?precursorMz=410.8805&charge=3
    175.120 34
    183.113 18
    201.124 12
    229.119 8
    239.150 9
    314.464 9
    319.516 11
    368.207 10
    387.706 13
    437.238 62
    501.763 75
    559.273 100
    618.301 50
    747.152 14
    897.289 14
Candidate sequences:
1. LDEVRPVSC[+57.0215]R (99%)
Share of listed intensity explained: 81% | Bonds covered: 6 of 9 | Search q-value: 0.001 | Observed mass: 1229.620 Da
Peak assignments: 175.120: y1, 201.124: a2, 229.119: b2, 387.706: y6++, 437.238: y7++, 501.763: y8++, 559.273: y9++, 618.301: y5

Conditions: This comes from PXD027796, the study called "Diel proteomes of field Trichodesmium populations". Experimental condition: organism: Trichodesmium; material: colonies of mixed morphology; setting: open ocean surface, subtropical Atlantic; extract: SDS protein extract, tryptic digest. Cleaved with trypsin. Data acquired on Q Exactive HF.